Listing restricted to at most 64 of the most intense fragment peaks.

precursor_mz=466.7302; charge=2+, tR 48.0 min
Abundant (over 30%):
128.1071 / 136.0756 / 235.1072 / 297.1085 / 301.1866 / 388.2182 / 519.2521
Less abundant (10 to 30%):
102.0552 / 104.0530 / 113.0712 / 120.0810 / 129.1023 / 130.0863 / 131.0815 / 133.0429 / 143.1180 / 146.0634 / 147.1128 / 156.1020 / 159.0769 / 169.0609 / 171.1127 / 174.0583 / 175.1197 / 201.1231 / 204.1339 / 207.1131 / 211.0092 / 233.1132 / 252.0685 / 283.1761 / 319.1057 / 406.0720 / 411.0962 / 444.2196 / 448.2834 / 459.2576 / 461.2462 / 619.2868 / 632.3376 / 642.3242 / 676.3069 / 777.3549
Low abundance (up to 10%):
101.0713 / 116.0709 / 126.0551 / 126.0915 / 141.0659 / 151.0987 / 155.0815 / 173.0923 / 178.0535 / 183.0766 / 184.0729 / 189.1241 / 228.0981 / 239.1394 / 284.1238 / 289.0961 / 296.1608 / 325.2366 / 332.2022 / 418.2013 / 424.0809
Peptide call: [Acetyl]-ITGC[Carbamidomethyl]ASPGK (99%)
Modifications: acetylation on the N-terminus and carbamidomethylation on C4
Calculated monoisotopic mass: 931.4433 Da
Precursor mass error: +2.7 ppm
Bonds covered: 8 of 8
Source protein: T-complex protein 1 subunit delta (CCT4, P50991)
Residues: 376-384
Protein's organism: Homo sapiens
Observed mass: 931.446 Da
Fragment assignments:
128.1071	a(1)
129.1023	y(1)-H2O
130.0863	y(1)-NH3
133.0429	C(cam) immonium
147.1128	y(1)
156.1020	b(1)
204.1339	y(2)
239.1394	b(2)-H2O
283.1761	y(3)-H2O
289.0961	int GC[Carbamidomethyl]A
296.1608	b(3)-H2O
301.1866	y(3)
319.1057	int TGC[Carbamidomethyl]
388.2182	y(4)
459.2576	y(5)
619.2868	y(6)
676.3069	y(7)
777.3549	y(8)

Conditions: organism=Homo sapiens. The sample: run type: fraction series; material: post-mortem brain tissue; clinical group: dementia; fraction: ERLIC fraction 08. Proteins were cut into peptides with trypsin. Ion dissociation was performed by HCD.